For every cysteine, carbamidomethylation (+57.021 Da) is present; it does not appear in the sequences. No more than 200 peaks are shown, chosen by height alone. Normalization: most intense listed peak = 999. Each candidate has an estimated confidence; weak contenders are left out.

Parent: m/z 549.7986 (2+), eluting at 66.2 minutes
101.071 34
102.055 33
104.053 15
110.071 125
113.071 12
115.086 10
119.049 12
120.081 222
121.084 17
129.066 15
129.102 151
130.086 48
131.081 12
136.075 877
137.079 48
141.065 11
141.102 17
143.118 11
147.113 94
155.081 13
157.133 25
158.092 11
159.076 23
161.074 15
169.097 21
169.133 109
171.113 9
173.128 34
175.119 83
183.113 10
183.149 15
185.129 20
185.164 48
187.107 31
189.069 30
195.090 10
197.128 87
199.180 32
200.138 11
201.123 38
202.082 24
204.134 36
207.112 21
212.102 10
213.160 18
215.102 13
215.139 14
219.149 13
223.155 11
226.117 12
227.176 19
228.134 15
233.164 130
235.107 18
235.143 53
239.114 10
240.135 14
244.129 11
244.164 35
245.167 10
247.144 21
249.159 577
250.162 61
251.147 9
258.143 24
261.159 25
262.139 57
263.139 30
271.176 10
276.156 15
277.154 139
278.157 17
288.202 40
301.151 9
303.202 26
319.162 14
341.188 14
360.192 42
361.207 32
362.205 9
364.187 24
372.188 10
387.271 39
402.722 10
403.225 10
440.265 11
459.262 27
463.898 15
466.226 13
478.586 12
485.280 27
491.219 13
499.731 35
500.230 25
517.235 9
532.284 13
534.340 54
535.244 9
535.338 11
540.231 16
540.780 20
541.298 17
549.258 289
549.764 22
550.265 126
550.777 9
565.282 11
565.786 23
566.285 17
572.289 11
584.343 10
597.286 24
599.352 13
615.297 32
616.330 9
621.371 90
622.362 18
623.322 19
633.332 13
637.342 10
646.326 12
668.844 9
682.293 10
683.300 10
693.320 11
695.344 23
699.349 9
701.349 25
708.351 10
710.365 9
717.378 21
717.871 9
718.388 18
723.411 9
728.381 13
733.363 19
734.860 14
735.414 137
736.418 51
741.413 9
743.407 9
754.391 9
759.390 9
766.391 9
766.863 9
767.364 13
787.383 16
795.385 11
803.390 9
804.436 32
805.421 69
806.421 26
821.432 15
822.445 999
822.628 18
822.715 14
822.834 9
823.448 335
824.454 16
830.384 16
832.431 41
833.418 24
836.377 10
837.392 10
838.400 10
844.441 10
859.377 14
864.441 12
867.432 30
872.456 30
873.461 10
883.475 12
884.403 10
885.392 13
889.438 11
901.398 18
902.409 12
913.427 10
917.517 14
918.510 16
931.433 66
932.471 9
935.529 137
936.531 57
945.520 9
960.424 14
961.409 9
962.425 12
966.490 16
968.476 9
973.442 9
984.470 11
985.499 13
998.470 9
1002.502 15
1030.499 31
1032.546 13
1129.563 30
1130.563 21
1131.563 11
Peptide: YLSNSFVLR
Estimated confidence: almost certain
PTMs: none
Bond coverage: 8 of 8
Precursor neutral mass: 1097.583 Da
Annotated peaks: Imm-F (120.08) | Imm-F iso1 (121.08) | Imm-Y (136.08) | Imm-Y iso1 (137.08) | y1-17 (158.09) | int. LS-28 (173.13) | y1 (175.12) | int. LS-18 (183.11) | int. VL-28 (185.16) | int. LS (201.12) | int. SN (202.08) | int. SF-28 (207.11) | int. VL (213.16) | int. FV-28 (219.15) | int. SF (235.11) | int. FV (247.14) | a2 (249.16) | a2 iso1 (250.16) | y2-17 (271.18) | b2 (277.15) | b2 iso1 (278.16) | y2 (288.20) | b3 (364.19) | y3 (387.27) | y7-18^2+ (402.72) | y7-18^2+ iso1 (403.23) | y8-18^2+ (459.26) | y4 (534.34) | y4 iso1 (535.34) | y5 (621.37) | y6 (735.41) | y6 iso1 (736.42) | y7-18 (804.44) | y7-17 (805.42) | y7-17 iso1 (806.42) | y7 (822.45) | y8-18 (917.52) | y8-17 (918.51) | y8 (935.53) | y8 iso1 (936.53)

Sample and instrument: The proteins had been digested by trypsin. MS instrument: Orbitrap Exploris 480 | fragmentation: HCD.